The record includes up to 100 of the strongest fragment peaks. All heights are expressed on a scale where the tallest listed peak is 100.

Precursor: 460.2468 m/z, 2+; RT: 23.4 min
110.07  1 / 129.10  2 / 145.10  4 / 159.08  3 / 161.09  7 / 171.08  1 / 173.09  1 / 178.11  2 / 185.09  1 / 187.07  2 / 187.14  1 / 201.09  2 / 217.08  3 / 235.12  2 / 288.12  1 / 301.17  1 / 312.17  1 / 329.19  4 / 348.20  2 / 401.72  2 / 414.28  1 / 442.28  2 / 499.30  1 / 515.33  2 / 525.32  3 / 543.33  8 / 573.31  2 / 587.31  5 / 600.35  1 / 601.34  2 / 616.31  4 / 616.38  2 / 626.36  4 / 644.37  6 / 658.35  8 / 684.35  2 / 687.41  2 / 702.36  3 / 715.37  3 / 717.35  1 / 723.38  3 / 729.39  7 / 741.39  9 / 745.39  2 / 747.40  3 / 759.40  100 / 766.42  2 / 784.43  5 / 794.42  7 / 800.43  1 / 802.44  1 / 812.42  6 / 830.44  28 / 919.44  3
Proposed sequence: TARLTTDAA 99%
Mods: none; Formula: C37H66N12O15; Error: +2.2 ppm; Intensity explained: 74%; Bond coverage: 7 of 8; Source protein: Centrosome-associated protein 350 (CEP350, Q5VT06); Position in protein: 1441-1449; Neutral mass: 918.479 Da
Identified fragments: 759.40 [b7], 830.44 [b8], 741.39 [b7-H2O], 543.33 [b5], 161.09 [y2], 729.39 [y7-H2O], 644.37 [b6], 812.42 [b8-H2O], 626.36 [b6-H2O], 329.19 [b3], 145.10 [a2], 159.08 [int(DA-CO)], 217.08 [int(TD)], 525.32 [b5-H2O], 747.40 [y7], 442.28 [b4], 187.07 [int(DA)], 616.38 [a6], 515.33 [a5], 288.12 [int(TDA)], 173.09 [b2], 414.28 [a4], 312.17 [b3-NH3], 802.44 [a8], 800.43 [y8-H2O]

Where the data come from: Origin (species): Homo sapiens. Sample details: material: primary tumor tissue (colon); clinical group: colorectal adenocarcinoma; extract: HLA class I peptides (W6/32 immunoprecipitation). No protease was added before measurement. MS/MS acquired on Orbitrap Ascend.